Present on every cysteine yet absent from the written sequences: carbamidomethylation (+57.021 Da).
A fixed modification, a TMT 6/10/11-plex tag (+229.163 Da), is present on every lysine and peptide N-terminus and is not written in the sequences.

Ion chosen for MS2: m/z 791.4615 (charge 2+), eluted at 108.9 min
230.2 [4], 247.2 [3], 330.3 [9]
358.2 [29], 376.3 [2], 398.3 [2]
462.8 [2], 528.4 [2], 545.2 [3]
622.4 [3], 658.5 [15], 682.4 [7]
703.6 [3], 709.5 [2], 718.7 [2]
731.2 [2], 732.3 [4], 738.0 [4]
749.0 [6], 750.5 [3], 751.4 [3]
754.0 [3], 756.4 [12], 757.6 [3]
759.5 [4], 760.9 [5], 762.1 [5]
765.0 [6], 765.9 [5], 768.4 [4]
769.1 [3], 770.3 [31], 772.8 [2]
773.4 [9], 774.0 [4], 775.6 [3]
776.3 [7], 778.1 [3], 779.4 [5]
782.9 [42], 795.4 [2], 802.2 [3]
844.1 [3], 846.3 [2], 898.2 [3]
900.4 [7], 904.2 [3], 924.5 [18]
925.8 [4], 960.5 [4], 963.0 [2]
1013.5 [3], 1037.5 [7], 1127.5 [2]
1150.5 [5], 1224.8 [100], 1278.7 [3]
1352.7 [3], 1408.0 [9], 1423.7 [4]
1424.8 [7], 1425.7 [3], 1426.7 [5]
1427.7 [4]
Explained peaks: 545.2 y4, 658.5 y5 +I, 900.4 y7 +LE, 1013.5 y8 +I, 1127.5 y9 +N, 1224.8 y10 +P, 358.2 b1 +Q, 682.4 b4 +PNI, 795.4 b5 +L, 924.5 b6 +E, 1037.5 b7 +I, 1150.5 b8 +L, 1278.7 b9 +Q, 1408.0 b10 +E, 770.3 y6-NH3, 330.3 a1, 782.9 p-H2O++
Top candidate: QPNILEILQER (99%)
Matched intensity: 62% | Backbone bonds with an ion: 10 of 10 | Protein: E3 ubiquitin-protein ligase HECW2 (Hecw2, Q6I6G8) | Organism: Mus musculus

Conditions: Organism(s): Mus musculus. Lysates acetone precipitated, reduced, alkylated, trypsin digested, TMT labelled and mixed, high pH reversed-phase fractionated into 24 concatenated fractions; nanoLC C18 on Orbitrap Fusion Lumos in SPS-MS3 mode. Digested with trypsin. Ion dissociation was performed by CID. Fragment m/z values are accurate only to about 0.5.